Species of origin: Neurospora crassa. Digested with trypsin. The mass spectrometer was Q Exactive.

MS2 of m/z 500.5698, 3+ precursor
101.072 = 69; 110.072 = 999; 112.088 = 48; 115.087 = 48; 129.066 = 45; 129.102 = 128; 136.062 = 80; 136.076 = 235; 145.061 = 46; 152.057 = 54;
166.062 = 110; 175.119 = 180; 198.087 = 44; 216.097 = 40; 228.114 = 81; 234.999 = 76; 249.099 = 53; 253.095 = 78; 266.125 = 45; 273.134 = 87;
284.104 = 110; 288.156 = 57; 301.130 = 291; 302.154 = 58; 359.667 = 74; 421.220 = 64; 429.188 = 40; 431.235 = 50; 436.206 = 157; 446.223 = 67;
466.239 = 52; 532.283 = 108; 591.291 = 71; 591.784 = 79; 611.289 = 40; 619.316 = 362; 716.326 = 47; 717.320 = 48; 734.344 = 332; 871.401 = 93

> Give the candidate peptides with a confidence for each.
1. YHQSLHDSTQQR | 99%

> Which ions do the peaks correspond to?
101.072 → immonium Q
110.072 → immonium H
112.088 → immonium R-NH3
136.076 → immonium Y
175.119 → y1+
198.087 → internal-QS-H2O
216.097 → internal-QS
253.095 → internal-HD
266.125 → internal-HQ
273.134 → a2+
301.130 → b2+
429.188 → b3+
431.235 → y3+
436.206 → y7++
466.239 → internal-HQSL
532.283 → y4+
591.291 → y10-H2O++
591.784 → y10-NH3++
611.289 → b5-H2O+
619.316 → y5+
716.326 → y6-H2O+
717.320 → y6-NH3+
734.344 → y6+
871.401 → y7+

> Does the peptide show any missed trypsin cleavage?
No.